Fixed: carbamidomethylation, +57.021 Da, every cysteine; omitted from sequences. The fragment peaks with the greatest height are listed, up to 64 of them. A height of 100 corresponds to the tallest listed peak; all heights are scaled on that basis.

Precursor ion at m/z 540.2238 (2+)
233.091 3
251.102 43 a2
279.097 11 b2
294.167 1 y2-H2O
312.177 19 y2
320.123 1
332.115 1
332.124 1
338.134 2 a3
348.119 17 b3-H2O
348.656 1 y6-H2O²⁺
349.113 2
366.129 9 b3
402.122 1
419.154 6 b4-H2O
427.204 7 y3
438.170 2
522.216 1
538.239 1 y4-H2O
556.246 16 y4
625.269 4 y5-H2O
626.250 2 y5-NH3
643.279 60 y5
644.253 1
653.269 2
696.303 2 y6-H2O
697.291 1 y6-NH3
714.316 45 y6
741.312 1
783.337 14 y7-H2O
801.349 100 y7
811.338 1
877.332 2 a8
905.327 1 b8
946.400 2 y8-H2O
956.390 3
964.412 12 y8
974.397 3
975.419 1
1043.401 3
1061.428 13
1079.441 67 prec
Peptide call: DYSASEDHR
ID confidence: high
Elemental formula: C43H62N14O19; Mass error: +1.4 ppm; Intensity explained: 92%; Bonds covered: 8 of 8; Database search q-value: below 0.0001; Species: Caulobacter vibrioides

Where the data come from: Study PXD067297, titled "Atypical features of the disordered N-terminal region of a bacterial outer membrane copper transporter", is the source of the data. Sample: Caulobacter vibrioides NA1000. Experimental condition: strain: NA1000; medium: PYE. For digestion, trypsin was used. Run on timsTOF Pro.